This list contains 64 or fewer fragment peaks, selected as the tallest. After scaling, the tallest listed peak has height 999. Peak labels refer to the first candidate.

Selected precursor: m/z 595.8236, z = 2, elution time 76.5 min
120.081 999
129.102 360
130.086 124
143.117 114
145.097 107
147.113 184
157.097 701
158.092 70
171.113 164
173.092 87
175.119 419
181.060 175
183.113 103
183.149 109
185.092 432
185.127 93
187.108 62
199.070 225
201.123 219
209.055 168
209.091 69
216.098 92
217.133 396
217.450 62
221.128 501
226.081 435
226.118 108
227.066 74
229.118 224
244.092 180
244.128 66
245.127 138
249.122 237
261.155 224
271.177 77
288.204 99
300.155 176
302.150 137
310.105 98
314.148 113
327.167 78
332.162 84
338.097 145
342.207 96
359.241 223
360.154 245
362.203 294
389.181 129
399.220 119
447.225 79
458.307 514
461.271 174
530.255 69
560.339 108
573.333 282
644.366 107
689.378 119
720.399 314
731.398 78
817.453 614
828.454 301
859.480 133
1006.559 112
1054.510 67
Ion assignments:
147.113	y1
261.155	y2
362.203	y3
461.271	y4
560.339	y5
689.378	y6
859.480	y8
1006.559	y9
185.092	b2
332.162	b3
389.181	b4
129.102	y1-18
130.086	y1-17
244.128	y2-17
314.148	b3-18
157.097	a2
300.155	internal GIE
302.150	internal PFG
399.220	internal GIEV
447.225	internal FGIE
120.081	immonium F
Likeliest peptide: SPFGIEVVTNK
Chance of being right: 99%
Elemental formula: C54H87N13O17; Precursor mass error: -1.4 ppm; Explained intensity: 38%; Backbone bonds with an ion: 9 of 10; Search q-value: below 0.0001; Protein's organism: Proteus mirabilis; Order taken from the database: S1-P2
Probable co-eluting peptide: ENEPFDVALR, 2+, precursor 595.30. Ions: y1 175.119, b2 244.092, y2 288.204, y3 359.241, y4 458.307, y5 573.333, y6 720.399, y7 817.453

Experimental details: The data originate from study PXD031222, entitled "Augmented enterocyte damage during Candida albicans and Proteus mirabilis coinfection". Species listed for the study: Candida albicans and Proteus mirabilis HI4320. The sample: strain: HI4320; medium: KBM cell culture medium; treatment: none (unconditioned medium); time: 5 h. Proteins were digested with trypsin. The measurements were made on Q Exactive HF.